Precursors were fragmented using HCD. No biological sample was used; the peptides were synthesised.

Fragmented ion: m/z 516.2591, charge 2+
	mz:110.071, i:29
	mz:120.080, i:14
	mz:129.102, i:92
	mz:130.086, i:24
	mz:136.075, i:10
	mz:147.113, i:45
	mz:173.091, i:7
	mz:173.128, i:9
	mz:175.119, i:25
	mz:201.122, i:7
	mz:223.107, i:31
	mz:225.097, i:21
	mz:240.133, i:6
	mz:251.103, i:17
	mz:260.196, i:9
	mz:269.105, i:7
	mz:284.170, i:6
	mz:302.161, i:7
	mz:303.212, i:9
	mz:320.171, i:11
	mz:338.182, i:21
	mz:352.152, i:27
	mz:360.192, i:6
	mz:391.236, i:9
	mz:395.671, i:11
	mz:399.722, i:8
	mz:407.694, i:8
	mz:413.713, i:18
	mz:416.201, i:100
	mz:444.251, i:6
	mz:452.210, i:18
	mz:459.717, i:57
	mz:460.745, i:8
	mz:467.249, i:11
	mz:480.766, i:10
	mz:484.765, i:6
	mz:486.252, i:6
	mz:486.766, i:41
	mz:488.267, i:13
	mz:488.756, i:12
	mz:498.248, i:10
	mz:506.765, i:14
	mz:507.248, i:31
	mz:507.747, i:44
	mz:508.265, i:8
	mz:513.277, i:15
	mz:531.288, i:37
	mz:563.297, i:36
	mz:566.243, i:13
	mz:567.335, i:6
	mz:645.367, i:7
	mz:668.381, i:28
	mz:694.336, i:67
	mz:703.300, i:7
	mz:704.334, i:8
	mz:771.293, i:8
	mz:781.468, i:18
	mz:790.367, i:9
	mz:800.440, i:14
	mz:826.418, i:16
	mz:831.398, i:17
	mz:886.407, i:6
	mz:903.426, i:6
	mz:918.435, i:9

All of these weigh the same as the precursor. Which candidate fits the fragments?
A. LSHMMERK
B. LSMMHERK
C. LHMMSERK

Option: A; peptide: LSHMMERK. Matched b and y ions by option: 10 for A, 7 for B and 4 for C.

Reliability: 99%
Labelled peaks:
| m/z | ion |
|---|---|
| 110.071 | H immonium |
| 129.102 | y1-H2O |
| 130.086 | y1-NH3 |
| 147.113 | y1 |
| 173.128 | a2 |
| 201.122 | b2 |
| 225.097 | internal-SH |
| 269.105 | internal-HM |
| 303.212 | y2 |
| 320.171 | b3-H2O |
| 338.182 | b3 |
| 407.694 | y6-NH3 2+ |
| 416.201 | y6 2+ |
| 459.717 | y7 2+ |
| 507.248 | p-H2O 2+ |
| 507.747 | p-NH3 2+ |
| 563.297 | y4 |
| 694.336 | y5 |
| 831.398 | y6 |
| 918.435 | y7 |